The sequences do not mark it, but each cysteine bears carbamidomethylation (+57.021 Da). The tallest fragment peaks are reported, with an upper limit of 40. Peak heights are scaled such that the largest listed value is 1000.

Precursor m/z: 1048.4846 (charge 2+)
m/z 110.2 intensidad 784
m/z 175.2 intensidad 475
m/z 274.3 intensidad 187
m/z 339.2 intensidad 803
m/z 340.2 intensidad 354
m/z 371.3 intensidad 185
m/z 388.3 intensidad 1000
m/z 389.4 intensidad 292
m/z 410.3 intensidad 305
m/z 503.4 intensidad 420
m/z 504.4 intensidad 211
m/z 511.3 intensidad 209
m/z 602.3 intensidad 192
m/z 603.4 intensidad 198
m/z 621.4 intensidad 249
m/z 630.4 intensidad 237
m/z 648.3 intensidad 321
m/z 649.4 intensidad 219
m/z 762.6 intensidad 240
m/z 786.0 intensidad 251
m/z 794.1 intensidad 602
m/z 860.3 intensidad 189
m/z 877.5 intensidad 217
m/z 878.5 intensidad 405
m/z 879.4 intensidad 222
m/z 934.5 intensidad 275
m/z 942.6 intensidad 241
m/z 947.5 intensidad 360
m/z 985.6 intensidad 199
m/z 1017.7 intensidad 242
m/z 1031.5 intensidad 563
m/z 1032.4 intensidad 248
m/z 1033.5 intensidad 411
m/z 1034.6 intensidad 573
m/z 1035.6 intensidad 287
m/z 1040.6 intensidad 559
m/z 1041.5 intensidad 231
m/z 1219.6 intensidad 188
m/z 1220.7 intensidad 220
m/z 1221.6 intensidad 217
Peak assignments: y1 +R 175.2, y2 +V 274.3, y3 +N 388.3, y4 +D 503.4, y5 +V 602.3, y9 1033.5, b3 +[Gln->pyro-Glu]-QLN 339.2, b4 +A 410.3, b5 +T 511.3, b6 +H 648.3, b7 +N 762.6, b8 +D 877.5, y3-NH3 371.3, b6-H2O 630.4, b8-NH3 860.3, b9-NH3 947.5, b12-NH3 1220.7, y11 or b12-H2O 1219.6, Imm-H 110.2, y3 isotope 389.4
Sequence: [Gln->pyro-Glu]-QLNATHNDSVSSEQVDNVR
How sure: high, 99%
Also possible: nothing close
PTMs: cyclisation to pyroglutamate on the N-terminus
Calculated monoisotopic mass: 2094.9566 Da
Mass error: -0.9 ppm
Bonds covered: 12 of 18
Measured neutral mass: 2094.955 Da
Residues the ladder does not order: Q1-N3, S9-V10, S11-Q14

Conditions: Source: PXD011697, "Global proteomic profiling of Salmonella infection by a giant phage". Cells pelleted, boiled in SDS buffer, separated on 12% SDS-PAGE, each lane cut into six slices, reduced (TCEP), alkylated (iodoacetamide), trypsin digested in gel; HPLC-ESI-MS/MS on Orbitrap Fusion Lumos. Conditions of this sample: organism: Salmonella enterica serovar Typhimurium; material: cells; medium: M9CA medium with glucose. Proteolytic enzyme: trypsin. Instrument used: Orbitrap Fusion Lumos. The fragment scans are low resolution (about ±0.5 m/z).